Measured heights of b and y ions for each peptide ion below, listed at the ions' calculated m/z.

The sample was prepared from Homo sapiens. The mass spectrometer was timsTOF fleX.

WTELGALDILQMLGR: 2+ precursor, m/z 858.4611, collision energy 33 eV
345.224:465 (y3), 417.177:772 (b3), 530.261:633 (b4), 587.282:574 (b5), 604.324:712 (y5), 658.320:237 (b6), 717.408:663 (y6), 771.404:742 (b7),
830.492:643 (y7), 886.430:188 (b8), 945.519:247 (y8), 1058.603:119 (y9), 1112.599:999 (b10), 1129.640:465 (y10), 1186.661:712 (y11), 1299.745:791 (y12),
1371.698:386 (b12), 1428.788:277 (y13)

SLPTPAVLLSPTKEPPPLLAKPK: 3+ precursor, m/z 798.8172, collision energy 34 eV
372.261:384 (y3), 399.224:685 (b4), 480.816:615 (y9(2+)), 556.382:320 (y5), 666.382:455 (b7), 751.951:493 (y14(2+)), 766.519:532 (y7), 779.466:275 (b8),
863.571:352 (y8), 865.035:333 (y16(2+)), 950.088:263 (y18(2+)), 960.624:64 (y9), 998.614:519 (y19(2+)), 1012.096:480 (b20(2+)), 1049.138:320 (y20(2+)), 1089.667:416 (y10),
1097.664:999 (y21(2+))

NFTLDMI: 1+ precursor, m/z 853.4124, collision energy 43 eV
262.119:749 (b2), 363.166:999 (b3), 378.169:779 (y3), 476.250:659 (b4), 491.253:739 (y4), 591.277:819 (b5), 592.301:939 (y5), 722.318:400 (b6),
739.370:899 (y6)

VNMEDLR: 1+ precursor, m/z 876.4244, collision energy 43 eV
288.203:650 (y2), 403.230:801 (y3), 474.202:726 (b4), 589.229:999 (b5), 663.313:207 (y5)

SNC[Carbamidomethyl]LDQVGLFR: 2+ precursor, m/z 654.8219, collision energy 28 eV
322.187:304 (y2), 362.113:434 (b3), 475.197:410 (b4), 492.293:999 (y4), 590.224:292 (b5), 591.361:261 (y5), 719.420:341 (y6), 817.351:354 (b7),
834.447:924 (y7), 874.372:310 (b8), 947.531:68 (y8), 987.456:360 (b9), 1107.562:155 (y9), 1134.525:118 (b10)

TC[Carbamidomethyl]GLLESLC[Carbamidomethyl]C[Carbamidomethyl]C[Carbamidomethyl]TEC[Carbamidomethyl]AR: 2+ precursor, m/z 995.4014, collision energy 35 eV
319.107:549 (b3), 432.191:999 (b4), 674.318:739 (b6), 796.308:480 (y6), 956.338:130 (y7)

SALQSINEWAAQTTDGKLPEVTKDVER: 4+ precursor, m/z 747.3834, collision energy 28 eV
272.160:999 (b3), 400.219:624 (b4), 403.230:375 (y3), 487.251:541 (b5), 488.259:648 (y8(2+)), 518.257:577 (y4), 536.785:327 (y9(2+)), 600.335:470 (b6),
646.352:315 (y5), 685.886:482 (y12(2+)), 714.378:256 (b7), 743.399:410 (y13(2+)), 747.400:529 (y6), 793.923:666 (y14(2+)), 843.421:464 (b8), 844.447:797 (y15(2+)),
846.468:809 (y7), 908.476:464 (y16(2+)), 943.995:755 (y17(2+)), 975.511:392 (y8), 979.513:714 (y18(2+)), 1072.553:856 (y19(2+)), 1072.563:339 (y9), 1137.074:619 (y20(2+)),
1171.574:452 (b11), 1185.647:250 (y10), 1194.095:434 (y21(2+)), 1294.154:232 (y23(2+)), 1414.725:131 (y25(2+))

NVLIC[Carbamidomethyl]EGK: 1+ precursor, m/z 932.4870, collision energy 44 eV
327.203:680 (b3), 440.287:396 (b4), 493.208:758 (y4), 600.317:896 (b5), 606.292:482 (y5), 719.376:999 (y6), 729.360:491 (b6), 786.381:77 (b7),
818.444:655 (y7)